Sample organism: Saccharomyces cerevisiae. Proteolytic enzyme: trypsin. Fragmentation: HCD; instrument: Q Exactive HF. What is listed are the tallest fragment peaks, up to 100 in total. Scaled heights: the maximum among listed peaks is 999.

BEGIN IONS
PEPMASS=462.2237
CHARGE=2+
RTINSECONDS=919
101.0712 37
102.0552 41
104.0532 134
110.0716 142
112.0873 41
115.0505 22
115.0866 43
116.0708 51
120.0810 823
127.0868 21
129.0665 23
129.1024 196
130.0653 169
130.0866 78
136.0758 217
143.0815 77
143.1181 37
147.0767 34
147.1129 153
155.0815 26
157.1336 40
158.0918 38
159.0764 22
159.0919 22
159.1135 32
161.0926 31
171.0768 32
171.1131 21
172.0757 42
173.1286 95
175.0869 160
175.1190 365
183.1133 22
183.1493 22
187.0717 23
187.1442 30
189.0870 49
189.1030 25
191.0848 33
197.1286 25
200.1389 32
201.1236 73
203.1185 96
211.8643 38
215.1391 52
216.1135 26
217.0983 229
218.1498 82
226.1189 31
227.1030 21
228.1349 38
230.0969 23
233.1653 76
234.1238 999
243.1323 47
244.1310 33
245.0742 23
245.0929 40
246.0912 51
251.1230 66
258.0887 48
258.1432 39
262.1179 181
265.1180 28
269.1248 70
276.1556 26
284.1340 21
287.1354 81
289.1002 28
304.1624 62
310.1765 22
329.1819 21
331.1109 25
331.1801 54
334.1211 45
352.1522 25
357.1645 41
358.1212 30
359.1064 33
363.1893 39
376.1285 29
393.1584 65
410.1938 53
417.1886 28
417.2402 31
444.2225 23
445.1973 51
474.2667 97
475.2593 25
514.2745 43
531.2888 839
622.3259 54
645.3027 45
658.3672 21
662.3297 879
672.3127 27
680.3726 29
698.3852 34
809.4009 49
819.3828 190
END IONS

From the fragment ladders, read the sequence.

Charge 2+ and m/z 462.2237 put the neutral mass of the precursor at 922.433 Da.

Starting from water plus a proton (19.018), the y series reads from the C-terminus:
y1 175.1190: +156.1012 = R
y2 304.1624: +129.0434 = E
y3 417.2402: +113.0778 = L/I
y4 474.2667: +57.0265 = G
y5 531.2888: +57.0221 = G
y6 662.3297: +131.0409 = M
y7 809.4009: +147.0712 = F
Interval from the last y ion to the full peptide (MH+): 114.04 = N

The b ladder begins at 1.007 (a proton) and is read from the N-terminus:
b2 262.1179: +261.1106 = possibly F + N
b3 393.1584: +131.0405 = M

The peptide that matches is NFMGGIER, with a calculated mass of 922.433 Da. The ladders do not distinguish L from I.

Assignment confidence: 99%
Marked peaks:
- immonium E, 102.0552
- immonium M, 104.0532
- immonium R-NH3, 112.0873
- internal GG, 115.0505
- immonium F, 120.0810
- internal GI-CO, 143.1181
- y_1-NH3, 158.0918
- internal GI, 171.1131
- y_1, 175.1190
- internal IE-CO, 215.1391
- internal GGI, 228.1349
- a_2, 234.1238
- internal IE, 243.1323
- b_2-NH3, 245.0929
- internal MGG, 246.0912
- b_2, 262.1179
- y_2-NH3, 287.1354
- y_2, 304.1624
- b_3-NH3, 376.1285
- b_3, 393.1584
- y_3, 417.2402
- y_4, 474.2667
- y_5, 531.2888
- y_6-NH3, 645.3027
- y_6, 662.3297
- y_7, 809.4009